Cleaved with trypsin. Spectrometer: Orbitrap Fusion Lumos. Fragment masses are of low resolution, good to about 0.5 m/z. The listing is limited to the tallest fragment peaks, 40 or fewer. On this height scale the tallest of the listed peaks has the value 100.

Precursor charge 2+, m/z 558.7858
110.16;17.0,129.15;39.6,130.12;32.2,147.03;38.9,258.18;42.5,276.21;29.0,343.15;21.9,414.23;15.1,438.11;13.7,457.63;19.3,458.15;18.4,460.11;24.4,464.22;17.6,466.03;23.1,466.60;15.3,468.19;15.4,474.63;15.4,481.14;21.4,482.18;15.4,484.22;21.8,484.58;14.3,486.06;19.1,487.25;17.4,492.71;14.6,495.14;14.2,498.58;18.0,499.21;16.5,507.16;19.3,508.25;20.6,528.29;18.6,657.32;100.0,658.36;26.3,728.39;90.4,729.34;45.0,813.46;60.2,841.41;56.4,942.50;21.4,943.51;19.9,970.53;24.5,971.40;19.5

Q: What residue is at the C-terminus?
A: Lysine (K)

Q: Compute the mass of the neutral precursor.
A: Taking the proton mass 1.00728 off the m/z and then multiplying by 2 gives 1115.557 Da.

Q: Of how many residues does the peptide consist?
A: Number of residues: 10.

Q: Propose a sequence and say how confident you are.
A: RADANEALEK, 0.99

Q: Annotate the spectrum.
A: 129.15 (a1), 147.03 (y1), 258.18 (y2-H2O), 276.21 (y2), 343.15 (b3), 414.23 (b4), 528.29 (b5), 657.32 (b6), 658.36 (b6 13C), 728.39 (b7), 729.34 (b7 13C), 841.41 (b8), 942.50 (y9-H2O or a9), 970.53 (b9)

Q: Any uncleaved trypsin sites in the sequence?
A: 1 found, after R1.

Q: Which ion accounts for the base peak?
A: The signal at m/z 657.32 is annotated b6: the first 6 residues (RADANE), charge 1+.